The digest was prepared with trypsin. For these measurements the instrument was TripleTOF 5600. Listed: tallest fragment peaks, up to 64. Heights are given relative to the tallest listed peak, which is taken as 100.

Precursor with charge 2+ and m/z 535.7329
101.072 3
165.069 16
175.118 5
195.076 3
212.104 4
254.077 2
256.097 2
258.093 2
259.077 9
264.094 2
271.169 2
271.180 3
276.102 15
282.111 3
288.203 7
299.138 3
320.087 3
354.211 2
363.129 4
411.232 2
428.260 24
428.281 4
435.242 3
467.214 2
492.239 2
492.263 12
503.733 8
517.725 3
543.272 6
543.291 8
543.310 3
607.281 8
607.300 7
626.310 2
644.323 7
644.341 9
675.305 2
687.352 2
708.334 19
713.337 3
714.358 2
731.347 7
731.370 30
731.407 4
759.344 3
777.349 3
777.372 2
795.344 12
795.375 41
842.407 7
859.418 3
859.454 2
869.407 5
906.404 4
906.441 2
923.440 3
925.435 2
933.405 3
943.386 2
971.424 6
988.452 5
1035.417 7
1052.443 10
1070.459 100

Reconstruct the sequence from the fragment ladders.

The precursor m/z of 535.7329 at charge 2+ translates to a neutral mass of 1069.451 Da.

y series (read from the C-terminus; start 19.018, water plus a proton):
y1 175.118: +156.100 = R
y2 288.203: +113.085 = L/I
y3 435.242: +147.039 = M(+15.99)
y4 492.263: +57.021 = G
y5 607.281: +115.018 = D
y6 708.334: +101.053 = T
y7 795.375: +87.041 = S
y8 923.440: +128.065 = Q
Mass difference, last y ion to MH+: 147.02 = M(+15.99)

The b-ion series, read from the N-terminus, with a start of 1.007 (one proton):
b2 276.102: +275.095 = a gap (could be M(+15.99) + Q, in either order)
b3 363.129: +87.027 = S

The matching sequence is M[+15.9949]QSTDGM[+15.9949]IR, which has a calculated mass of 1069.453 Da. These steps cannot tell L from I.

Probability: 0.99
Annotated peaks:
101.072 → imm. Q
175.118 → y1+
212.104 → b2-CH4SO+
258.093 → b2-H2O+
259.077 → b2-NH3+
271.180 → y2-NH3+
276.102 → b2+
288.203 → y2+
299.138 → b3-CH4SO+
363.129 → b3+
428.260 → y4-CH4SO+
435.242 → y3+
492.263 → y4+
503.733 → precursor-CH4SO++
543.291 → y5-CH4SO+
607.281 → y5+
644.341 → y6-CH4SO+
708.334 → y6+
731.370 → y7-CH4SO+
777.349 → y7-H2O+
795.375 → y7+
906.404 → y8-NH3+
923.440 → y8+
1070.459 → precursor+